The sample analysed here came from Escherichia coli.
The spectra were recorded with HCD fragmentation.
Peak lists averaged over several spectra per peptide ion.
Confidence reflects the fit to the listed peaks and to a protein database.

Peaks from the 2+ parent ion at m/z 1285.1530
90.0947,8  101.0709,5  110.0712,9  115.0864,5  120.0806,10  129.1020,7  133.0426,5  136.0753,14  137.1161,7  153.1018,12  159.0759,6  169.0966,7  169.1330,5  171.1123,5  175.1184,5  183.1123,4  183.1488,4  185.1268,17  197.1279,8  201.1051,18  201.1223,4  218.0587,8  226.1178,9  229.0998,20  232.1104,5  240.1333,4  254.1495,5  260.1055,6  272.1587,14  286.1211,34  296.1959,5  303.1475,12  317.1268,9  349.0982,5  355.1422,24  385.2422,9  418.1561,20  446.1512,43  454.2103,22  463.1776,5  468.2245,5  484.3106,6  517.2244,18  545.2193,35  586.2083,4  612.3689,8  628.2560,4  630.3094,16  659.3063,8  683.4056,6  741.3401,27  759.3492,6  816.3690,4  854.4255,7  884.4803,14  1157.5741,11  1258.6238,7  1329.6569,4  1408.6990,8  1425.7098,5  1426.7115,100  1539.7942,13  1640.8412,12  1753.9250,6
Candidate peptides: {"SAIPMGC(cam)VLTLPATGSESNAGAVISR(+10)": "99%"}
Modified residues: carbamidomethylation on C7 and a heavy SILAC label on R26
Theoretical neutral mass: 2568.2915 Da
Intensity explained: 53%
Species: Escherichia coli
Order not fixed by the main ion series: S1-A2, P4-V8, G15-E17, S18-N19, G21-A22, I24-S25
Ion assignments: 133.0426 (immonium C(cam)) | 159.0759 (b2) | 185.1268 (y1) | 254.1495 (b3-H2O) | 272.1587 (b3) | 286.1211 (int. PMG) | 317.1268 (int. GC(cam)V) | 349.0982 (int. MGC(cam)) | 385.2422 (y3) | 418.1561 (int. SESN) | 446.1512 (int. PMGC(cam)) | 484.3106 (y4) | 545.2193 (int. PMGC(cam)V) | 612.3689 (y6) | 683.4056 (y7) | 816.3690 (b8) | 884.4803 (y9) | 1157.5741 (y12) | 1258.6238 (y13) | 1329.6569 (y14) | 1408.6990 (y15-H2O) | 1426.7115 (y15) | 1539.7942 (y16) | 1640.8412 (y17) | 1753.9250 (y18)